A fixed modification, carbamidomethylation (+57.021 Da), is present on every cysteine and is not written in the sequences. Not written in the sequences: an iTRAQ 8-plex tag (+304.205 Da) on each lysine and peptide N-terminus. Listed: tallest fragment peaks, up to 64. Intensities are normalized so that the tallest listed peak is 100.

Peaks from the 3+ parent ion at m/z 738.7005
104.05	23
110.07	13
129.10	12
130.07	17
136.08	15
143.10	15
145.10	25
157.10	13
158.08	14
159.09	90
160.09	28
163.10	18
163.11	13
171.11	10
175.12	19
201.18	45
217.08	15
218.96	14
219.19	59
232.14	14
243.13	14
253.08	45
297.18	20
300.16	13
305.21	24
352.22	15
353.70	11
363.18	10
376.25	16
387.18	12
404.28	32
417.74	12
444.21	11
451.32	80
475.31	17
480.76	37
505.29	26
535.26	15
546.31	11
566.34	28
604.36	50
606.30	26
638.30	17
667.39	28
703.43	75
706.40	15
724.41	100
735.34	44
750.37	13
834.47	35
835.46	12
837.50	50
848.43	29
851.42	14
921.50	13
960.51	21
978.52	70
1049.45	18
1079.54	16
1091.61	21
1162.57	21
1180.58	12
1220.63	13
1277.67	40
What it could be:
1) VACDTLDTWIEATAMGR | near certain, 99%
Molecular formula: C87[13C]7H152N25[15N]O31S2; Monoisotopic mass: 2213.0763 Da; Share of listed intensity explained: 25%; Bonds covered: 13 of 16; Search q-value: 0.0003; Protein match: Dynein heavy chain, cytoplasmic (C7M84_025389, A0A3R7PSP3); Residues: 4172-4188; Species: Penaeus vannamei; Measured neutral mass: 2213.080 Da; Residues whose order the peaks leave open: C3-D4, L6-D7, T13-A14
Annotation:
m/z 104.05: imm(M)
m/z 159.09: imm(W)
m/z 175.12: y1
m/z 232.14: y2
m/z 305.21: intact tag
m/z 363.18: y3
m/z 404.28: b1
m/z 475.31: b2
m/z 535.26: y5
m/z 606.30: y6
m/z 735.34: y7
m/z 750.37: b4
m/z 848.43: y8
m/z 851.42: b5
m/z 1079.54: b7
m/z 1162.57: b8-H2O
m/z 1180.58: b8

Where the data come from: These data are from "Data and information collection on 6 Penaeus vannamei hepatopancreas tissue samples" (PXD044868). The sample was taken from Penaeus vannamei. Recorded for this sample: material: hepatopancreas; treatment: white spot syndrome virus infection; time: 12 h post infection. Enzyme: trypsin. Acquired on Q Exactive HF.